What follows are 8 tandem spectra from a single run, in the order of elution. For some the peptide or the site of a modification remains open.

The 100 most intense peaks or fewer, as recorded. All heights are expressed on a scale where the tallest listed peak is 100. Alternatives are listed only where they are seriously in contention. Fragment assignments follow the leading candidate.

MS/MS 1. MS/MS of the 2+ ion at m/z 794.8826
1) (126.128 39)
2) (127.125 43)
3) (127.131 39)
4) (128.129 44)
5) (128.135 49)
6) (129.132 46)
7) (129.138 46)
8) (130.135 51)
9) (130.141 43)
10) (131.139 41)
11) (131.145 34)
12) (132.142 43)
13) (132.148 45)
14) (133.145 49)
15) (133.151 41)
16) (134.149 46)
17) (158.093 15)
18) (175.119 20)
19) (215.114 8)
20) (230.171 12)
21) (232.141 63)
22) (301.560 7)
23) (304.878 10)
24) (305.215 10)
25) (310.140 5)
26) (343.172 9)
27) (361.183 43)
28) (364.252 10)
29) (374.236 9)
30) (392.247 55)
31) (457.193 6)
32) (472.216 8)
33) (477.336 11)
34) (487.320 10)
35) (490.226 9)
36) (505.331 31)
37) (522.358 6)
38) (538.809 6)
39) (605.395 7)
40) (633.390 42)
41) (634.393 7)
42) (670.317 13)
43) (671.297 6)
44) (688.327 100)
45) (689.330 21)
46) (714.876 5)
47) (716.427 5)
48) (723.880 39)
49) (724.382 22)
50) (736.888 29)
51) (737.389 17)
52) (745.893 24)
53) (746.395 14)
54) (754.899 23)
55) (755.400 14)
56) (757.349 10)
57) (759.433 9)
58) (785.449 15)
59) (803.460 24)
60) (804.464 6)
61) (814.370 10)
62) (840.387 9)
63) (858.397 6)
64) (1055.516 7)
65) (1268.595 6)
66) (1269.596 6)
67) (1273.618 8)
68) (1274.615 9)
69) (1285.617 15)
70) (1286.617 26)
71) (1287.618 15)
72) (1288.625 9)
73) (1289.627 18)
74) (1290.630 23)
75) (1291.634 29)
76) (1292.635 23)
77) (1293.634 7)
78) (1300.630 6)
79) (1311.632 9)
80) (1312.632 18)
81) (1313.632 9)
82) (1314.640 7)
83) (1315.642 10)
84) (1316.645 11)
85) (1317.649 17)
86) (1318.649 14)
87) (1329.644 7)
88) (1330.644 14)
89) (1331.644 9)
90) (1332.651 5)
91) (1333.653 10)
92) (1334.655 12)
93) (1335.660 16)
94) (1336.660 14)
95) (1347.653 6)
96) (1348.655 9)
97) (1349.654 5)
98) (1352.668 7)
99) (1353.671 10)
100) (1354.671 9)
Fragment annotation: 175.119 y1, 232.141 y2, 361.183 y3, 490.226 y4, 688.327 y6, 392.247 b1, 505.331 b2, 633.390 b3, 158.093 y1-NH3, 215.114 y2-NH3, 343.172 y3-H2O, 472.216 y4-H2O, 670.317 y6-H2O, 671.297 y6-NH3, 757.349 y7-H3PO4, 858.397 y8-H3PO4, 487.320 b2-H2O, 716.427 b4-H2O, 803.460 b5-H3PO4, 364.252 a1, 477.336 a2, 605.395 a3, 745.893 p-H3PO4^2, 457.193 internal-PTEE, 305.215 whole tag, 126.128 tag reporter, 127.125 tag reporter, 127.131 tag reporter, 128.129 tag reporter, 128.135 tag reporter, 129.132 tag reporter, 129.138 tag reporter, 130.135 tag reporter, 130.141 tag reporter, 131.139 tag reporter, 131.145 tag reporter, 132.142 tag reporter, 132.148 tag reporter, 133.145 tag reporter, 133.151 tag reporter, 134.149 tag reporter, 634.393 b3 M+1, 689.330 y6 M+1, 746.395 p-H3PO4^2 M+1, 804.464 b5-H3PO4 M+1
Candidate sequences:
1. [TMTpro]-SIQTS[Phospho]PTEEGR (0.98)
From protein: Formin-2 (Fmn2, Q9JL04)
Order not fixed by the main ion series: T4-S5, P6-T7

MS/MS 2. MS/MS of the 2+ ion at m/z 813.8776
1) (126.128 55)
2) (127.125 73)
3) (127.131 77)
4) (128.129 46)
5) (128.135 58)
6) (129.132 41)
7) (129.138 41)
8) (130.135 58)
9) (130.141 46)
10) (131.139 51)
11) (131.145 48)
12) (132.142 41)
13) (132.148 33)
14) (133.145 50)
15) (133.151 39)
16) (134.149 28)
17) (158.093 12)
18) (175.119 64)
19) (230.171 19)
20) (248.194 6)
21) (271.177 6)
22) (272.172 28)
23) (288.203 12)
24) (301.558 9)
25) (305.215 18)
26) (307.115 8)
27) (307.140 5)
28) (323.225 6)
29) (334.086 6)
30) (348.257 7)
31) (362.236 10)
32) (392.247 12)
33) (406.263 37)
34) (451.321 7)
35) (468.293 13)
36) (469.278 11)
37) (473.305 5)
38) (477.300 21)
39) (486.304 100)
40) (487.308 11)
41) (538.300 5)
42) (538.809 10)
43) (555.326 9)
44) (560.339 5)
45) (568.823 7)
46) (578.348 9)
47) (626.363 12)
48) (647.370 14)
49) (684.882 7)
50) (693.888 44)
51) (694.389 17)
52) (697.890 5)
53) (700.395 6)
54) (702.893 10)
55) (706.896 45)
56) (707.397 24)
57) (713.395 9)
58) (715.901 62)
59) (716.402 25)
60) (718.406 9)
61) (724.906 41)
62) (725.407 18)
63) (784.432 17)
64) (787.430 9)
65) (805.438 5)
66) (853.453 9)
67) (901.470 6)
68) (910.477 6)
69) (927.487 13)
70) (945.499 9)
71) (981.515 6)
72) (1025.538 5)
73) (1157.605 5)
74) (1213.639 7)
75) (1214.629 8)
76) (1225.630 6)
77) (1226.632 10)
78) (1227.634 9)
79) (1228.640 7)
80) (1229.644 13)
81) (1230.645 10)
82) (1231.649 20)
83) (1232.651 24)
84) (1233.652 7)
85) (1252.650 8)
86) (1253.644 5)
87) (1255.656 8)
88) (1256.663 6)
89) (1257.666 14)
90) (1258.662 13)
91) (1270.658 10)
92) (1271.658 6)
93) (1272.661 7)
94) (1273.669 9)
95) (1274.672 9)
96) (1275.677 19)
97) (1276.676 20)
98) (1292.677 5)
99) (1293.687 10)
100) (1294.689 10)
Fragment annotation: 175.119 y1, 288.203 y2, 486.304 y4, 406.263 b1, 477.300 b2, 578.348 b3, 158.093 y1-NH3, 271.177 y2-NH3, 468.293 y4-H2O, 469.278 y4-NH3, 555.326 y5-H3PO4, 626.363 y6-H3PO4, 713.395 y7-H3PO4, 784.432 y8-H3PO4, 560.339 b3-H2O, 647.370 b4-H3PO4, 718.406 b5-H3PO4, 805.438 b6-H3PO4, 305.215 whole tag, 126.128 tag reporter, 127.125 tag reporter, 127.131 tag reporter, 128.129 tag reporter, 128.135 tag reporter, 129.132 tag reporter, 129.138 tag reporter, 130.135 tag reporter, 130.141 tag reporter, 131.139 tag reporter, 131.145 tag reporter, 132.142 tag reporter, 132.148 tag reporter, 133.145 tag reporter, 133.151 tag reporter, 134.149 tag reporter, 487.308 y4 M+1
Candidate sequences:
1. [TMTpro]-TATS[Phospho]ASAS[Phospho]PTLR (0.95)
From protein: Auxilin (Dnajc6, Q80TZ3)
Order not fixed by the main ion series: S4-S8, P9-T10

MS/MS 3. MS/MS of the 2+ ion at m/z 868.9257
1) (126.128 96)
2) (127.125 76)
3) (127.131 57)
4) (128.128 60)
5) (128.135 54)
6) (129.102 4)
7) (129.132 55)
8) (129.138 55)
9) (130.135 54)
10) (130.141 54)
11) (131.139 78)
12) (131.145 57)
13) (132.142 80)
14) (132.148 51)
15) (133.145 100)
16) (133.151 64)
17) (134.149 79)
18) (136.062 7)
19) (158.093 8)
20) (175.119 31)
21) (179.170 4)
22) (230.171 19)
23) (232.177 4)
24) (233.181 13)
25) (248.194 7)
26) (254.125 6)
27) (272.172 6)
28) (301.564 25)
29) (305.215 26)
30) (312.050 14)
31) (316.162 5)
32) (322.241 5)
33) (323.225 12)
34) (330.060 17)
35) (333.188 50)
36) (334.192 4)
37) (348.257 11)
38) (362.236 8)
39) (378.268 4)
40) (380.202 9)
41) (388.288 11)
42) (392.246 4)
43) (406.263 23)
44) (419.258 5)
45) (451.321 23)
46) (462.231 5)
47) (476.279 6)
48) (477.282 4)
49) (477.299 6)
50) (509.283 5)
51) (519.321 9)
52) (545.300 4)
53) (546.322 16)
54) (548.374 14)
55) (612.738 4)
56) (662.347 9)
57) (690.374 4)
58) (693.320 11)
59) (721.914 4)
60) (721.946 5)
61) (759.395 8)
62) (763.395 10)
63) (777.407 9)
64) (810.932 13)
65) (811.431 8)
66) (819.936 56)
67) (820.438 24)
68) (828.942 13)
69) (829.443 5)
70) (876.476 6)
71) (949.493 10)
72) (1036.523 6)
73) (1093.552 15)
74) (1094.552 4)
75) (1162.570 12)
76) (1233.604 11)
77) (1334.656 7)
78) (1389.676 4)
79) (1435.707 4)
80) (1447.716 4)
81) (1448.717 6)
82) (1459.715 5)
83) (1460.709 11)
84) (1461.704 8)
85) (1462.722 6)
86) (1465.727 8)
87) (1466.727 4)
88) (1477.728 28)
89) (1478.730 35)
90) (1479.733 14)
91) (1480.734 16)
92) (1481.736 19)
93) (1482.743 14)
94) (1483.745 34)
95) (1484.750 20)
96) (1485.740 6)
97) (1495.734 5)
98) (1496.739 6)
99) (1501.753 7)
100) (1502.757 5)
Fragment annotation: 175.119 y1, 333.188 y3, 462.231 y4, 662.347 y6, 763.395 y7, 949.493 y9, 1036.523 y10, 1093.552 y11, 406.263 b1, 477.299 b2, 158.093 y1-NH3, 316.162 y3-NH3, 1162.570 y12-H3PO4, 1233.604 y13-H3PO4, 546.322 b3-H3PO4, 690.374 b5-H3PO4, 777.407 b6-H3PO4, 876.476 b7-H3PO4, 378.268 a1, 819.936 p-H3PO4^2, 305.215 whole tag, 126.128 tag reporter, 127.125 tag reporter, 127.131 tag reporter, 128.128 tag reporter, 128.135 tag reporter, 129.132 tag reporter, 129.138 tag reporter, 130.135 tag reporter, 130.141 tag reporter, 131.139 tag reporter, 131.145 tag reporter, 132.142 tag reporter, 132.148 tag reporter, 133.145 tag reporter, 133.151 tag reporter, 134.149 tag reporter, 334.192 y3 M+1, 820.438 p-H3PO4^2 M+1, 1094.552 y11 M+1
Candidate sequences:
1. [TMTpro]-TAS[Phospho]GSSVTSLEGTR (0.80)
2. [TMTpro]-TASGS[Phospho]SVTSLEGTR (0.15)
From protein: Protein NDRG1 (Ndrg1, Q62433)

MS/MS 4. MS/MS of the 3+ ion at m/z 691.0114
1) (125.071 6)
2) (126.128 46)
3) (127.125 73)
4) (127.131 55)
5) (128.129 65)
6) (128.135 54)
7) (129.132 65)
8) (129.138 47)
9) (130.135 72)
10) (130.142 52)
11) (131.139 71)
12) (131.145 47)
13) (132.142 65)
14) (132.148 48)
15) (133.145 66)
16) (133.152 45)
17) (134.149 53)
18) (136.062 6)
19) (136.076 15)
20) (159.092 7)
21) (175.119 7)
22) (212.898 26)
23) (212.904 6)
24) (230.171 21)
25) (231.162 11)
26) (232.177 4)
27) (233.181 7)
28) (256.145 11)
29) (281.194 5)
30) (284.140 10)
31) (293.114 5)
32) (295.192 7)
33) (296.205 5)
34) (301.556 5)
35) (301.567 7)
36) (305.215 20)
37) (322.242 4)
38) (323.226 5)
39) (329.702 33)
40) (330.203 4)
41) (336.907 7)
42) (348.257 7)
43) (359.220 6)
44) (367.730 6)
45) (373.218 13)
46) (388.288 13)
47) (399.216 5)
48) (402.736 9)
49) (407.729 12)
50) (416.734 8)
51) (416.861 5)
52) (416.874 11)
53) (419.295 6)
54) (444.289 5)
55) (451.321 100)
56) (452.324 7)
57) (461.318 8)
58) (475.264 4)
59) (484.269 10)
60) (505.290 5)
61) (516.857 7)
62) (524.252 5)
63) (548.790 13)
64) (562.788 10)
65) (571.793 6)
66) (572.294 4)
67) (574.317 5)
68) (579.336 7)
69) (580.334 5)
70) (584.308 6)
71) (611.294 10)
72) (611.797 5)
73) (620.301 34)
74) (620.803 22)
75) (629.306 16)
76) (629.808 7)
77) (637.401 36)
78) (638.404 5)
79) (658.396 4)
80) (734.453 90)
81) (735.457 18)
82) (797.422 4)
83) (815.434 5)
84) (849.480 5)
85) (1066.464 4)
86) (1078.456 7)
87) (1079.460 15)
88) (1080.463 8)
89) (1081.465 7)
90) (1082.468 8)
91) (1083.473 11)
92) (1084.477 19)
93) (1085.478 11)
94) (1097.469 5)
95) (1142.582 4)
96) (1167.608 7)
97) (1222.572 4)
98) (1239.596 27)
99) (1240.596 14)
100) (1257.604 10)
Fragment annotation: 451.321 y1, 637.401 y2, 734.453 y3, 367.730 y3^2, 849.480 y4, 461.318 b1, 231.162 b1^2, 295.192 b2^2, 359.220 y3-NH3^2, 658.396 b3-H3PO4, 329.702 b3-H3PO4^2, 373.218 b4-H3PO4^2, 416.734 b5-H3PO4^2, 562.788 b7-H3PO4^2, 1239.596 b8-H3PO4, 620.301 b8-H3PO4^2, 256.145 internal-PW-CO, 284.140 internal-PW, 293.114 internal-YE, 136.076 imm Y, 159.092 imm W, 305.215 whole tag, 126.128 tag reporter, 127.125 tag reporter, 127.131 tag reporter, 128.129 tag reporter, 128.135 tag reporter, 129.132 tag reporter, 129.138 tag reporter, 130.135 tag reporter, 130.142 tag reporter, 131.139 tag reporter, 131.145 tag reporter, 132.142 tag reporter, 132.148 tag reporter, 133.145 tag reporter, 133.152 tag reporter, 134.149 tag reporter, 330.203 b3-H3PO4^2 M+1, 452.324 y1 M+1, 620.803 b8-H3PO4^2 M+1, 638.404 y2 M+1, 735.457 y3 M+1, 1240.596 b8-H3PO4 M+1
Candidate sequences:
1. [TMTpro]-RQS[Phospho]SSYEDPWK[TMTpro] (0.80)
2. [TMTpro]-RQSS[Phospho]SYEDPWK[TMTpro] (0.15)
From protein: RalBP1-associated Eps domain-containing protein 1 (Reps1, O54916)

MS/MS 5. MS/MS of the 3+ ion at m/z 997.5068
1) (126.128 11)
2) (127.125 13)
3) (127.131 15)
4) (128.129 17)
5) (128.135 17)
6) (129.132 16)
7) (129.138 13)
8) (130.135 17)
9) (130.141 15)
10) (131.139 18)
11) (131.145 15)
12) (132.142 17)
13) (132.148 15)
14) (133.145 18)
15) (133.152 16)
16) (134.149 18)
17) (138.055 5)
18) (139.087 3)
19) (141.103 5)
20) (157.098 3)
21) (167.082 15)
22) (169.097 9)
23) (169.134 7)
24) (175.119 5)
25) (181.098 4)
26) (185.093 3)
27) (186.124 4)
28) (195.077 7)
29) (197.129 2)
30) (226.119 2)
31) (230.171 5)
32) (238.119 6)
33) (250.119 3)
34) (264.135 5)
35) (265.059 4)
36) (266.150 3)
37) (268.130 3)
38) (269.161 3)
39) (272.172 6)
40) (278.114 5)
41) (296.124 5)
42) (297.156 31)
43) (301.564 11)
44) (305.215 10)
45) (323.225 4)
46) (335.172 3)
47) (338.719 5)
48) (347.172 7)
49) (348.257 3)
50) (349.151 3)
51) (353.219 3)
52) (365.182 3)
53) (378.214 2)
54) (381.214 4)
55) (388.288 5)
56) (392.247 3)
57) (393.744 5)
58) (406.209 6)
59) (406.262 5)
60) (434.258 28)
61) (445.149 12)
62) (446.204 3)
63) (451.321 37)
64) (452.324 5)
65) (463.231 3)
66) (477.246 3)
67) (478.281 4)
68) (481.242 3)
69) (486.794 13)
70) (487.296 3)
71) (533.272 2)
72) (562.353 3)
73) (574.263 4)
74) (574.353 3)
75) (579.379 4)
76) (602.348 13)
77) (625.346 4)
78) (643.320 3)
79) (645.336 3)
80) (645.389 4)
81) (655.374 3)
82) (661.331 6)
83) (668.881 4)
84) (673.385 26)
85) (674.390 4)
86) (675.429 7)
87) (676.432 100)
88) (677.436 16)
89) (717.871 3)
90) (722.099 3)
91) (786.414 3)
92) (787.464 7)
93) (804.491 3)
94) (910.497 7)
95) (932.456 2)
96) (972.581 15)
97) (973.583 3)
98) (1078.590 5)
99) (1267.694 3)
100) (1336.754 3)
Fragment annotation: 451.321 y1, 579.379 y2, 676.432 y3, 338.719 y3^2, 804.491 y4, 972.581 y6, 486.794 y6^2, 717.871 y10^2, 434.258 b1, 602.348 b3, 673.385 b4, 562.353 y2-NH3, 787.464 y4-NH3, 478.281 y6-NH3^2, 1336.754 y10-H3PO4, 668.881 y10-H3PO4^2, 655.374 b4-H2O, 910.497 b7-H3PO4, 1078.590 b9-H3PO4, 406.262 a1, 574.353 a3, 645.389 a4, 141.103 internal-PA-CO, 157.098 internal-PS-CO, 167.082 internal-PS-H2O, 169.097 internal-PA, 169.134 internal-PV-CO, 185.093 internal-PS, 197.129 internal-PV, 226.119 internal-QP, 265.059 internal-S[Phospho]P, 266.150 internal-PAP, 297.156 internal-PAQ, 381.214 internal-PSPV, 305.215 whole tag, 126.128 tag reporter, 127.125 tag reporter, 127.131 tag reporter, 128.129 tag reporter, 128.135 tag reporter, 129.132 tag reporter, 129.138 tag reporter, 130.135 tag reporter, 130.141 tag reporter, 131.139 tag reporter, 131.145 tag reporter, 132.142 tag reporter, 132.148 tag reporter, 133.145 tag reporter, 133.152 tag reporter, 134.149 tag reporter, 452.324 y1 M+1, 487.296 y6^2 M+1, 674.390 b4 M+1, 677.436 y3 M+1, 973.583 y6 M+1
Candidate sequences:
1. [TMTpro]-EPAAPAS[Phospho]PAPSPVPS[Phospho]PTPAQPQK[TMTpro] (0.85)
2. [TMTpro]-EPAAPASPAPS[Phospho]PVPS[Phospho]PTPAQPQK[TMTpro] (0.10)
From protein: MAP7 domain-containing protein 1 (Map7d1, A2AJI0)
Order not fixed by the main ion series: P2-A3, P5-V13, P14-T17, P18-A19

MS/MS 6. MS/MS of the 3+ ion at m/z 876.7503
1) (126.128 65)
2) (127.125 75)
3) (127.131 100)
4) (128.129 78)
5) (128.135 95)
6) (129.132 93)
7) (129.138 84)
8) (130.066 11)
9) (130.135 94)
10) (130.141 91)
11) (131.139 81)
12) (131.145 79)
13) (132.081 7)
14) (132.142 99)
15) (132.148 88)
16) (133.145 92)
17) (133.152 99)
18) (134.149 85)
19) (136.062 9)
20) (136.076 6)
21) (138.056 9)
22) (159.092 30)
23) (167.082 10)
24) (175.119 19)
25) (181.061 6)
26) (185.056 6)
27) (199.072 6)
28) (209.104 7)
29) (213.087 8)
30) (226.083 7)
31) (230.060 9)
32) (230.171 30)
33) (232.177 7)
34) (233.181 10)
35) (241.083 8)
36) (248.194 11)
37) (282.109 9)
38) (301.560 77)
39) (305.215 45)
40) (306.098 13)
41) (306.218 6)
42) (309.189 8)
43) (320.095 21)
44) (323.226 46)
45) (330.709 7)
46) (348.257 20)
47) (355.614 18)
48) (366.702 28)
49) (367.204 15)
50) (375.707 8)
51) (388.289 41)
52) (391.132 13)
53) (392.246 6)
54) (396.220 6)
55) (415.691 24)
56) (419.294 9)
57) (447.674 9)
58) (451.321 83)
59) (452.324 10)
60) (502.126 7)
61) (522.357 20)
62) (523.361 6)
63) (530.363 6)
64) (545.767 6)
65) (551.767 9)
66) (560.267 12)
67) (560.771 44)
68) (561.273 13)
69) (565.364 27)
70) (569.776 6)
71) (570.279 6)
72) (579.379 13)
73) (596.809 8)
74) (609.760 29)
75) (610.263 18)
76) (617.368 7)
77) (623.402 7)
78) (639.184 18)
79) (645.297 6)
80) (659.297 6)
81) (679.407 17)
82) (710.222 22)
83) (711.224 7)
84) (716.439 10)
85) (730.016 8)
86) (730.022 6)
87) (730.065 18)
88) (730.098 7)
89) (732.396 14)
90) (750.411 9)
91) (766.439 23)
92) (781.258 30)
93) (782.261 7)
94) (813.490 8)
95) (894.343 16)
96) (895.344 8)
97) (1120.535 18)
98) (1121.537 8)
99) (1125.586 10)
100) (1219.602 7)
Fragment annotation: 451.321 y1, 565.364 y2, 679.407 y3, 766.439 y4, 1125.586 y9, 415.691 b4^2, 609.760 b7^2, 659.297 b8^2, 617.368 b3-H3PO4, 309.189 b3-H3PO4^2, 732.396 b4-H3PO4, 366.702 b4-H3PO4^2, 1120.535 b7-H3PO4, 560.771 b7-H3PO4^2, 1219.602 b8-H3PO4, 159.092 imm W, 305.215 whole tag, 126.128 tag reporter, 127.125 tag reporter, 127.131 tag reporter, 128.129 tag reporter, 128.135 tag reporter, 129.132 tag reporter, 129.138 tag reporter, 130.135 tag reporter, 130.141 tag reporter, 131.139 tag reporter, 131.145 tag reporter, 132.142 tag reporter, 132.148 tag reporter, 133.145 tag reporter, 133.152 tag reporter, 134.149 tag reporter, 306.218 whole tag M+1, 367.204 b4-H3PO4^2 M+1, 452.324 y1 M+1, 561.273 b7-H3PO4^2 M+1, 610.263 b7^2 M+1, 1121.537 b7-H3PO4 M+1
Candidate sequences:
1. [TMTpro]-RS[Phospho]SDSWDVWGSGSASNNK[TMTpro] (0.55)
2. [TMTpro]-RSS[Phospho]DSWDVWGSGSASNNK[TMTpro] (0.45)
From protein: ADP-ribosylation factor GTPase-activating protein 1 (Arfgap1, Q9EPJ9)

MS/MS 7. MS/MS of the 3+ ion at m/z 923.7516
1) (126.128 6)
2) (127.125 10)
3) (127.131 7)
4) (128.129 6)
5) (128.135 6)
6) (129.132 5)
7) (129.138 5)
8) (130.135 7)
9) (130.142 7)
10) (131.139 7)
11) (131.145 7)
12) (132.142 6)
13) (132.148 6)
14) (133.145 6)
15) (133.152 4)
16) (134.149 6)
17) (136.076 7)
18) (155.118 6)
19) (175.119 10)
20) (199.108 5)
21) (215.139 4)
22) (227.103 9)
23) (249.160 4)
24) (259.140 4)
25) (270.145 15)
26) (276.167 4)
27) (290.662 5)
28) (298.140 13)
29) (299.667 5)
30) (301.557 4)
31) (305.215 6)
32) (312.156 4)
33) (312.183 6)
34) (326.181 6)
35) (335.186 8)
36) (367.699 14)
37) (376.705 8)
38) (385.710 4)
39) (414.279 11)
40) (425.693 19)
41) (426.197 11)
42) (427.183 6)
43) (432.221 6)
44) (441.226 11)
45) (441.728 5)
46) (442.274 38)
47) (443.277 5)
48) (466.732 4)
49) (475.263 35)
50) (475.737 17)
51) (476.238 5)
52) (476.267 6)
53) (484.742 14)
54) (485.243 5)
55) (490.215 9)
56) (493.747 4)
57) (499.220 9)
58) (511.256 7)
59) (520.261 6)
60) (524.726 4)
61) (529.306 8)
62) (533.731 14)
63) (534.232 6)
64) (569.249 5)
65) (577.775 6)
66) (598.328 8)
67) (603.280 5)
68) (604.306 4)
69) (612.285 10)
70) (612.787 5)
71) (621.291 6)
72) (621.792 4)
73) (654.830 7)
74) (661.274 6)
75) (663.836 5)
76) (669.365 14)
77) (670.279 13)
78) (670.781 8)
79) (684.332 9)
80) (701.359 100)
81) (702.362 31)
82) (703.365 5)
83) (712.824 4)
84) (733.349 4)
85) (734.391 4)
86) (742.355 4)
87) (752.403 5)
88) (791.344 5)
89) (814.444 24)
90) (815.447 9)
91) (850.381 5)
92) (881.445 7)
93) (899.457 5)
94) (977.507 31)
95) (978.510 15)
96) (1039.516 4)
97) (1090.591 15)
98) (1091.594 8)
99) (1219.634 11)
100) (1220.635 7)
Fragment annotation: 175.119 y1, 276.167 y2, 475.263 y4, 604.306 y5, 701.359 y6, 814.444 y7, 977.507 y8, 1090.591 y9, 1219.634 y10, 442.274 b1, 529.306 b2, 499.220 b6^2, 259.140 y2-NH3, 684.332 y6-NH3, 598.328 b3-H3PO4, 299.667 b3-H3PO4^2, 669.365 b4-H3PO4, 335.186 b4-H3PO4^2, 850.381 b5-H2O, 385.710 b5-H3PO4^2, 425.693 b5-H2O^2, 899.457 b6-H3PO4, 490.215 b6-H2O^2, 533.731 b7-H3PO4^2, 569.249 b8-H3PO4^2, 670.279 b10-H3PO4^2, 791.344 b12-H3PO4^2, 414.279 a1, 199.108 internal-PE-CO, 227.103 internal-PE, 298.140 internal-PEA, 426.197 internal-PEAQ, 136.076 imm Y, 305.215 whole tag, 126.128 tag reporter, 127.125 tag reporter, 127.131 tag reporter, 128.129 tag reporter, 128.135 tag reporter, 129.132 tag reporter, 129.138 tag reporter, 130.135 tag reporter, 130.142 tag reporter, 131.139 tag reporter, 131.145 tag reporter, 132.142 tag reporter, 132.148 tag reporter, 133.145 tag reporter, 133.152 tag reporter, 134.149 tag reporter, 443.277 b1 M+1, 476.267 y4 M+1, 534.232 b7-H3PO4^2 M+1, 670.781 b10-H3PO4^2 M+1, 702.362 y6 M+1, 703.365 y6 M+2, 815.447 y7 M+1, 978.510 y8 M+1, 1091.594 y9 M+1, 1220.635 y10 M+1
Candidate sequences:
1. [TMTpro]-HSS[Phospho]ATES[Phospho]ADSIEIYIPEAQTR (0.95)
From protein: Disks large-associated protein 3 (Dlgap3, Q6PFD5)
Order not fixed by the main ion series: S3-E6, S7-I11, A18-Q19

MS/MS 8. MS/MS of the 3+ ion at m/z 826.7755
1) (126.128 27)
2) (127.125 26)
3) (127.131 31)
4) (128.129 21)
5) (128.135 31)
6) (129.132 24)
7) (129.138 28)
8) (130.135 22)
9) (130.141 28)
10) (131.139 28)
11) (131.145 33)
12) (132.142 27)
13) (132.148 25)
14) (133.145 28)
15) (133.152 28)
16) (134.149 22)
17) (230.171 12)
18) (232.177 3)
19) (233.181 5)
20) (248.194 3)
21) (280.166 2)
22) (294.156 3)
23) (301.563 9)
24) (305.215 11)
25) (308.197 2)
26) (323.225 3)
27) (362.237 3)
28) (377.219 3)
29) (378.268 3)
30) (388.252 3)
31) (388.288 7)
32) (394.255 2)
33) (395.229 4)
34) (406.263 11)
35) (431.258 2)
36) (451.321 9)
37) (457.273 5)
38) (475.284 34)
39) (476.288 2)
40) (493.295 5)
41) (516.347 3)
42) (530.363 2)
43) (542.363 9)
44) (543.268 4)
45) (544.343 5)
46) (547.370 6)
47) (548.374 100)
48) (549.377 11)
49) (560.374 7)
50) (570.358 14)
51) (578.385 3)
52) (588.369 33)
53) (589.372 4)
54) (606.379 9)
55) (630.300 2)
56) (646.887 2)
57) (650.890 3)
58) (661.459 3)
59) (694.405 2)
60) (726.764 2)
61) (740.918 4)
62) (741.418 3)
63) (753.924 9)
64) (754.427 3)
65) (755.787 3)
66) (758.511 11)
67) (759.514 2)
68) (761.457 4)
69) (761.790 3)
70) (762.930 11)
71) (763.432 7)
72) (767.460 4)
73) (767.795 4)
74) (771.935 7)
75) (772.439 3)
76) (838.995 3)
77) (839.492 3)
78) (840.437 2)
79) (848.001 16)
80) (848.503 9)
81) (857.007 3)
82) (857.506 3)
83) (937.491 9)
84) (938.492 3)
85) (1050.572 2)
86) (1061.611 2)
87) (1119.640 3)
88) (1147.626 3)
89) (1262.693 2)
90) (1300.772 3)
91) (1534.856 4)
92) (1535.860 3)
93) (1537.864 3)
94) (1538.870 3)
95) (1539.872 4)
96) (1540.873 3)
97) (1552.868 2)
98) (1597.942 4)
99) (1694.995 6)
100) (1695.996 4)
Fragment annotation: 451.321 y1, 548.374 y2, 661.459 y3, 758.511 y4, 406.263 b1, 530.363 y2-H2O, 1300.772 y9-H3PO4, 650.890 y9-H3PO4^2, 694.405 y10-H3PO4^2, 1597.942 y12-H3PO4, 1694.995 y13-H3PO4, 848.001 y13-H3PO4^2, 475.284 b2-H3PO4, 588.369 b3-H3PO4, 646.887 b10-H3PO4^2, 378.268 a1, 308.197 internal-LPP, 395.229 internal-PPIS, 305.215 whole tag, 126.128 tag reporter, 127.125 tag reporter, 127.131 tag reporter, 128.129 tag reporter, 128.135 tag reporter, 129.132 tag reporter, 129.138 tag reporter, 130.135 tag reporter, 130.141 tag reporter, 131.139 tag reporter, 131.145 tag reporter, 132.142 tag reporter, 132.148 tag reporter, 133.145 tag reporter, 133.152 tag reporter, 134.149 tag reporter, 476.288 b2-H3PO4 M+1, 549.377 y2 M+1, 589.372 b3-H3PO4 M+1, 759.514 y4 M+1, 848.503 y13-H3PO4^2 M+1, 1695.996 y13-H3PO4 M+1
Candidate sequences:
1. [TMTpro]-TS[Phospho]LPPISPGRYS[Phospho]PIPK[TMTpro] (0.90)
From protein: Disks large homolog 2 (Dlg2, Q91XM9)
Order not fixed by the main ion series: S2-S12

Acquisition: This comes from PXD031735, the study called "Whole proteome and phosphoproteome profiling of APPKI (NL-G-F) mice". Sampled organism(s): Mus musculus. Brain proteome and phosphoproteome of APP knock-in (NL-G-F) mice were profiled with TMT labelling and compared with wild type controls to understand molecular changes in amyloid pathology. Recorded for this sample: material: brain. The enzyme used for digestion was trypsin. Setup: Q Exactive HF, HCD.